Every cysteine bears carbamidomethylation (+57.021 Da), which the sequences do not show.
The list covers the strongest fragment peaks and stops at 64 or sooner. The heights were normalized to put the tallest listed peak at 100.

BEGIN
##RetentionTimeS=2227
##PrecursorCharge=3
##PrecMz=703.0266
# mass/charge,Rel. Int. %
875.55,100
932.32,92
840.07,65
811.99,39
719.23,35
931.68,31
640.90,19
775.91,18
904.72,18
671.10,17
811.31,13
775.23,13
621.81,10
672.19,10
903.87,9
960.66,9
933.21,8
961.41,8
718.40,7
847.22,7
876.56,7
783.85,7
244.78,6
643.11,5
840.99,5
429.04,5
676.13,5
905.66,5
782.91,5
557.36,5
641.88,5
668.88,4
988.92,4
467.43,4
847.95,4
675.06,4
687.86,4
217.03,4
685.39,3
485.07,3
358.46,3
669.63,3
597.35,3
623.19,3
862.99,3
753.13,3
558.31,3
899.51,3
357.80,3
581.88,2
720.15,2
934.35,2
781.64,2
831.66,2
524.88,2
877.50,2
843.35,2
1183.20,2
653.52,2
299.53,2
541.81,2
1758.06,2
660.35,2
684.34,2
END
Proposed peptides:
1. MLIAELPGVGAEYPM[+15.9949]SREK (prob. 0.99)
Mods: oxidation on M15
Elemental formula: C92H151N23O29S2
Theoretical neutral mass: 2106.0489 Da
Error: +4.3 ppm
Backbone bonds with an ion: 5 of 18
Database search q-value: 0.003
Measured neutral mass: 2106.058 Da
Order not shown by the fragments: M1-L2, P7-K19
Fragment matches:
- 875.55: y16++
- 932.32: y17++
- 840.07: y15++
- 719.23: y13++
- 775.23: y14++
- 621.81: y17+++

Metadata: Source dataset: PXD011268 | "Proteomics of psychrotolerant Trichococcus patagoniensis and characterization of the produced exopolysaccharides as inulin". Origin (species): Trichococcus patagoniensis. Sample details: strain: DSM 18806T; material: cells; treatment: growth at 30 °C; extract: French press lysate, in-gel tryptic digest; fraction: gel slice a. Peptides were generated by digestion with trypsin. Setup: LTQ Orbitrap, CID. Expect fragment mass errors of up to 0.5 m/z.